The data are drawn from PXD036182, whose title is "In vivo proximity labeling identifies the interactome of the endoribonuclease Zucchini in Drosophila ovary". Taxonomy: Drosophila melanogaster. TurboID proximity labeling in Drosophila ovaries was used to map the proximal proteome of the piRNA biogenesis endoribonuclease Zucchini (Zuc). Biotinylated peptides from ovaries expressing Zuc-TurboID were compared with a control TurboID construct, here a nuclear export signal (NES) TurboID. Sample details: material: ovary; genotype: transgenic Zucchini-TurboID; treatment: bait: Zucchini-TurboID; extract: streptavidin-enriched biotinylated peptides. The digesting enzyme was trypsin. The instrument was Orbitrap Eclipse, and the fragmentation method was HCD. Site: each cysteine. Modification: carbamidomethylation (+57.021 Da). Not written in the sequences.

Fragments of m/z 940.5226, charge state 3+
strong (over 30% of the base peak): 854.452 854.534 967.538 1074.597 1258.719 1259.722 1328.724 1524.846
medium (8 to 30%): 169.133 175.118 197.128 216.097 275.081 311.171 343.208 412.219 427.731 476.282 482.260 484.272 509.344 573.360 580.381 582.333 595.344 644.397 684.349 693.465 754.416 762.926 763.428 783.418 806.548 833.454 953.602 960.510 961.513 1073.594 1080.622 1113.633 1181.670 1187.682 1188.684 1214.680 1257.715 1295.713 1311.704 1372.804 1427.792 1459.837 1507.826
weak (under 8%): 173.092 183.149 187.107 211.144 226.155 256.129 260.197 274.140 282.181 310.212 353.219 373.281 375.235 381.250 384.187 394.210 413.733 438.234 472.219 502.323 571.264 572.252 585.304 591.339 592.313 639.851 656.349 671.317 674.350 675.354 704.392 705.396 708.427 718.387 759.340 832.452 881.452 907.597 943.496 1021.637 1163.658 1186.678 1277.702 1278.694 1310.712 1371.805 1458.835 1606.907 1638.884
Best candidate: NCPKALVAIITNPVNTCVPIAAEILK - firm
PTMs: only the fixed ones | Formula: C125H215N33O36S2 | Mass error: +0.4 ppm | Explained intensity: 64% | Bond coverage: 20 of 25 | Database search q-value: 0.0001 | Taxon: Drosophila melanogaster | Residues whose order the peaks leave open: N1-C2, P3-A5, P19-I20, L25-K26
Fragment assignments: internal-PV-CO 169.13; internal-PI-CO 183.15; internal-PV 197.13; internal-PI 211.14; internal-TN 216.10; internal-PK 226.16; y2 260.20; b2 275.08; internal-PIA 282.18; internal-VPI 310.21; internal-NPV 311.17; internal-PIAA 353.22; y3 373.28; internal-VPIA 381.25; internal-TNPV 412.22; b8++ 427.73; internal-PIAAE 482.26; b9++ 484.27; y4 502.32; internal-PKALV 509.34; b5 571.26; internal-PVNTC 572.25; y5 573.36; internal-PKALVA 580.38; b11-H2O++ 582.33; b11++ 591.34; internal-PIAAEI 595.34; b12-NH3++ 639.85; y6 644.40; y12-NH3++ 656.35; internal-PVNTCV 671.32; b6 684.35; y13-H2O++ 705.40; y14-NH3++ 754.42; y14++ 762.93; y14++ 13C 763.43; b7 783.42; b8 854.45; y8 854.53; y9 953.60; b9 967.54; b10 1080.62; y10 1113.63; b11-H2O 1163.66; b11 1181.67; y11 1214.68; b12-H2O 1277.70; b12-NH3 1278.69; b12 1295.71; y12-H2O 1310.71; y12-NH3 1311.70; y12 1328.72; y13 1427.79; y14-NH3 1507.83; y14 1524.85; y15 1638.88
Likely interfering peptide: TATFSIAILQQIDTSIR, 2+, precursor 939.52. Ions: b2 173.09; y1 175.12; b3 274.14; y3 375.24; y4 476.28; y6 704.39; y7 832.45; y8 960.51; y9 1073.59; y10 1186.68; y11 1257.72